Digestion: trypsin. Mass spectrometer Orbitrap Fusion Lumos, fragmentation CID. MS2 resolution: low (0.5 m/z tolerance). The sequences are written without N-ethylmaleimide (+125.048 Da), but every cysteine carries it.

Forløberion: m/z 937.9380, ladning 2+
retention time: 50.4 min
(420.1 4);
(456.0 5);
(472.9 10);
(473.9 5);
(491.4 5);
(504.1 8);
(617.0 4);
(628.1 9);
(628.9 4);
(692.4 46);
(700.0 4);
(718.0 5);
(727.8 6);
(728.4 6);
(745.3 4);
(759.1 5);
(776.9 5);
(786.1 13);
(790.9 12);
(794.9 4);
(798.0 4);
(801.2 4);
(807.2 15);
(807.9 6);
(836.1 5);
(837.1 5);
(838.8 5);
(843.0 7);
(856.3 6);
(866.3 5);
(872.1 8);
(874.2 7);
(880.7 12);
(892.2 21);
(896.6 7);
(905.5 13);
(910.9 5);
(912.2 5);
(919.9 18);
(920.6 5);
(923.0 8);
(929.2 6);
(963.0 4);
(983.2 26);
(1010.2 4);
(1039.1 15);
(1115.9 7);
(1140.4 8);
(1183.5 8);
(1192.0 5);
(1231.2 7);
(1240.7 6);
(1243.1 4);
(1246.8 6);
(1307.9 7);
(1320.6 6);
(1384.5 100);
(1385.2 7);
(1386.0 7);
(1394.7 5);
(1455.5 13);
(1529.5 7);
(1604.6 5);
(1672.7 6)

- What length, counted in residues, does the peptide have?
  A total of 17 residues.

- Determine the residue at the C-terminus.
  R, arginine.

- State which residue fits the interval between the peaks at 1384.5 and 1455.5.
  They sit 71.0 apart, and that matches alanine (A) (residue mass 71.0).

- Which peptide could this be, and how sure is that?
  - NFGTAPFTTM[+15.9949]VSTSQNR, 0.99

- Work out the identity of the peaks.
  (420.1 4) [b4];
(456.0 5) [none];
(472.9 10) [b5-H2O];
(473.9 5) [none];
(491.4 5) [none];
(504.1 8) [y4];
(617.0 4) [none];
(628.1 9) [none];
(628.9 4) [none];
(692.4 46) [y6];
(700.0 4) [none];
(718.0 5) [b7-NH3];
(727.8 6) [none];
(728.4 6) [y13^2+];
(745.3 4) [none];
(759.1 5) [none];
(776.9 5) [none];
(786.1 13) [none];
(790.9 12) [none];
(794.9 4) [none];
(798.0 4) [none];
(801.2 4) [none];
(807.2 15) [y15^2+];
(807.9 6) [none];
(836.1 5) [b8];
(837.1 5) [none];
(838.8 5) [none];
(843.0 7) [none];
(856.3 6) [none];
(866.3 5) [none];
(872.1 8) [none];
(874.2 7) [none];
(880.7 12) [y16^2+];
(892.2 21) [none];
(896.6 7) [none];
(905.5 13) [none];
(910.9 5) [none];
(912.2 5) [none];
(919.9 18) [none];
(920.6 5) [none];
(923.0 8) [none];
(929.2 6) [none];
(963.0 4) [none];
(983.2 26) [none];
(1010.2 4) [none];
(1039.1 15) [y9];
(1115.9 7) [none];
(1140.4 8) [y10];
(1183.5 8) [b11];
(1192.0 5) [none];
(1231.2 7) [none];
(1240.7 6) [none];
(1243.1 4) [none];
(1246.8 6) [none];
(1307.9 7) [none];
(1320.6 6) [none];
(1384.5 100) [y12];
(1385.2 7) [none];
(1386.0 7) [none];
(1394.7 5) [none];
(1455.5 13) [y13];
(1529.5 7) [none];
(1604.6 5) [none];
(1672.7 6) [a16]

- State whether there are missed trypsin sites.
  No missed sites.